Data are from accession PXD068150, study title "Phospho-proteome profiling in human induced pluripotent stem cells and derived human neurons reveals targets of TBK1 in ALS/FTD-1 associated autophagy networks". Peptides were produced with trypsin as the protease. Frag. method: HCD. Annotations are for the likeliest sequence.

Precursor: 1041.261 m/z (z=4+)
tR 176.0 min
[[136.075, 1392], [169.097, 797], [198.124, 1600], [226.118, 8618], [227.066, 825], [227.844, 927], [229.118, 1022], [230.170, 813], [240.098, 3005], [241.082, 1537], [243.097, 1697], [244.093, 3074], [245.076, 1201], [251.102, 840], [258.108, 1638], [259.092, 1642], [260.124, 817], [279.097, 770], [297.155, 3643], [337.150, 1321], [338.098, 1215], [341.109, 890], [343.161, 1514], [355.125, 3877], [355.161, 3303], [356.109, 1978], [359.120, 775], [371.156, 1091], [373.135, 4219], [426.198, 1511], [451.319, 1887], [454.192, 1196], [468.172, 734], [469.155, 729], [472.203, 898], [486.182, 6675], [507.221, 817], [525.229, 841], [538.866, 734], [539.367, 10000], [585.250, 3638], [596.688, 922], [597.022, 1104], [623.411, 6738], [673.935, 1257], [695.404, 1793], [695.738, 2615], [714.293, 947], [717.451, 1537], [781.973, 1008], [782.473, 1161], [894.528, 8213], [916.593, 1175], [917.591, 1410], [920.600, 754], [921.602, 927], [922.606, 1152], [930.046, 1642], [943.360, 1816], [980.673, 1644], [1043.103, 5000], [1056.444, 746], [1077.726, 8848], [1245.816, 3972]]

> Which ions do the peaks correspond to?
y4++: 539.367
y4: 1077.726
PQ internal: 226.118
y11++: 894.528
y6++: 623.411
b4: 486.182
EQD internal: 373.135
y6: 1245.816
EQD-H2O internal: 355.125
PQA internal: 297.155
b5: 585.250
EPQ internal: 355.161
QD internal: 244.093
EQ-H2O internal: 240.098
y14+++ isotope: 695.738
y1: 451.319
b8: 943.360
y14+++: 695.404
b2: 243.097
y3: 980.673
EE internal: 259.092
y12++: 930.046
EQ internal: 258.108
PQ-CO internal: 198.124
EE-H2O internal: 241.082
y8++: 717.451
a3: 343.161
EPQA internal: 426.198
imm Y: 136.075
EPQ-H2O internal: 337.150
y7++: 673.935
DE internal: 245.076
y9++ isotope: 782.473
y11+++ isotope: 597.022
b3: 371.156
VE internal: 229.118
y9++: 781.973
b6: 714.293
y11+++: 596.688
EQDV internal: 472.203
END-H2O internal: 341.109
DY-CO internal: 251.102
DE-H2O internal: 227.066
AP internal: 169.097
END internal: 359.120
DY internal: 279.097
b9: 1056.444
b4-H2O: 468.172
b4-NH3: 469.155

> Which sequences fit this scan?
(+42.01)-AEQDVENDLLDYDEEEEPQAPQESTPAPPK(+304.21)K(+304.21), 0.99

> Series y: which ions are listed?
y1, y3, y4, y6, y7, y8, y9, y11, y12 and y14.

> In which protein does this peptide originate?
ATP-dependent RNA helicase DDX39A (DDX39A, O00148), residues 2 to 32.

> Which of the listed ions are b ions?
b2, b3, b4, b5, b6, b8 and b9.

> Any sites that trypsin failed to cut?
Yes; the enzyme missed 1, after K30.